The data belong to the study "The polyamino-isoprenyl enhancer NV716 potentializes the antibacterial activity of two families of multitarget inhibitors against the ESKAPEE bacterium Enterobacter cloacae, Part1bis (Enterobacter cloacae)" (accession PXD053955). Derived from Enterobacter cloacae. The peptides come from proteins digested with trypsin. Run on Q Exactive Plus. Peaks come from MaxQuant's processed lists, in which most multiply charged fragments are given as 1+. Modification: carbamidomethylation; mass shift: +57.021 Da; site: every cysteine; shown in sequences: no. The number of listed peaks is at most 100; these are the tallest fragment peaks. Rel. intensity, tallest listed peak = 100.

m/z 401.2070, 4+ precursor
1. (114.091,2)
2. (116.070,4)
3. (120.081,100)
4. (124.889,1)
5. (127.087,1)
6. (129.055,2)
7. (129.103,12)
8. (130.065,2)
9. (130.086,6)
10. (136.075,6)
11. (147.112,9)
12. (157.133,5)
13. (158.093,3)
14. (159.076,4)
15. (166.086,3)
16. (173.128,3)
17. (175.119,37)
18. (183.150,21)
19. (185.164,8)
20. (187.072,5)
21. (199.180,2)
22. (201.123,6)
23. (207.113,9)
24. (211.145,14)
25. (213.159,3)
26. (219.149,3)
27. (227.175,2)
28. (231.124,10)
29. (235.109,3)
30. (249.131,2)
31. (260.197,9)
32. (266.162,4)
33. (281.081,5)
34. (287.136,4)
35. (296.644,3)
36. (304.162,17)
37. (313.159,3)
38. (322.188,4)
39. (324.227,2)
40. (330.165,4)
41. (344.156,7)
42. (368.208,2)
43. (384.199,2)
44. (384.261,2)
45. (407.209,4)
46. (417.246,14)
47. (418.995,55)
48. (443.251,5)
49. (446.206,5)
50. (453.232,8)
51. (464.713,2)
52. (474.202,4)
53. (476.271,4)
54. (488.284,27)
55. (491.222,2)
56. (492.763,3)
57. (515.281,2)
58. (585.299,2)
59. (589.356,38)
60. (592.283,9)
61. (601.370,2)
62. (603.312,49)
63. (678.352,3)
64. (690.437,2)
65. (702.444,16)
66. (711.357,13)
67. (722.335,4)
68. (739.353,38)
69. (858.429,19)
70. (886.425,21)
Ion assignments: 175.119 -> y1 +R, 304.162 -> y2 +E, 417.246 -> y3 +I, 488.284 -> y4 +A, 603.312 -> y5 +D, 266.162 -> b2 +KH, 592.283 -> b6, 296.644 -> b6^2, 739.353 -> b7 +F, 886.425 -> b8 +F, 158.093 -> y1-NH3, 287.136 -> y2-NH3, 585.299 -> y5-H2O, 711.357 -> a7, 858.429 -> a8, 159.076 -> int DA-CO, 187.072 -> int DA, 474.202 -> int PN[+0.9840]GGF, 120.081 -> immonium F
Best candidate: KHPN[+0.9840]GGFFIDAIER (prob. 95%)
Molecular formula: C73H108N20O21
Theoretical neutral mass: 1600.7998 Da
Explained intensity: 53%
Bonds covered: 9 of 13
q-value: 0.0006
Source protein: Cytosine-specific methyltransferase (HWQ14_02120, A0A7H8UAQ8)
Taxon: Enterobacter cloacae
Order taken from the database: K1-H2, P3-G6